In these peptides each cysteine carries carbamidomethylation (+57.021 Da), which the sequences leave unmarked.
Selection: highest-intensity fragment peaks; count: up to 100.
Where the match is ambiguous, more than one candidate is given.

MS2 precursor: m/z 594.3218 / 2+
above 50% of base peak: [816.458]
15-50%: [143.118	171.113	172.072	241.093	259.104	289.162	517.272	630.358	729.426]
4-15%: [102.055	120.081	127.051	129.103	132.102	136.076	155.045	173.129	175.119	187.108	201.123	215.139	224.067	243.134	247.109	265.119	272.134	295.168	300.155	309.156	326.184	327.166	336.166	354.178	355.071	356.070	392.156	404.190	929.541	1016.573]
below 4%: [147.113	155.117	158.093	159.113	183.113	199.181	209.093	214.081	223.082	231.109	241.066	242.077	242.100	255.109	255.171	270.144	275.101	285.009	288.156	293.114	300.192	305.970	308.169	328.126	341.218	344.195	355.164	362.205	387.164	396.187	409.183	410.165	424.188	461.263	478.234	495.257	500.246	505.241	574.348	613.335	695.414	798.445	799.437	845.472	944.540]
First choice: GNSISVILDNR
ID confidence: 99%
Mods: none
Molecular formula: C49H86N16O18
Theoretical neutral mass: 1186.6306 Da
Bond coverage: 9 of 10
Protein match: Indolepyruvate oxidoreductase subunit IorA (iorA, Q181W5)
Location: 434-444
Protein's organism: Clostridioides difficile
Neutral mass: 1186.629 Da
Annotated peaks: y7 = 816.458, y2 = 289.162, y5 = 630.358, b3-H2O = 241.093, b3 = 259.104, y6 = 729.426, b2 = 172.072, y4 = 517.272, y8 = 929.541, int SI-CO = 173.129, y3 = 404.190, y9 = 1016.573, y1 = 175.119, b2-NH3 = 155.045, y2-NH3 = 272.134, int SV = 187.108, b4-H2O = 354.178, int SI = 201.123, y4-NH3 = 500.246, int ISV = 300.192, int SIS-H2O = 270.144, b3-NH3 = 242.077, y7-NH3 = 799.437, int SV-CO = 159.113, y7-H2O = 798.445, y5-NH3 = 613.335, a3 = 231.109, y3-NH3 = 387.164, b4-NH3 = 355.164, int SI-H2O = 183.113, y1-NH3 = 158.093, int SIS = 288.156

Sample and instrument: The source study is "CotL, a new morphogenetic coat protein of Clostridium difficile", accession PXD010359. Biological source: Clostridioides difficile 630. Sample details: strain: 630; material: spores; extract: total spore proteins, urea 8 M. Enzyme used for proteolysis: trypsin. Mass spectrometer: Q Exactive HF. Fragmentation method: HCD.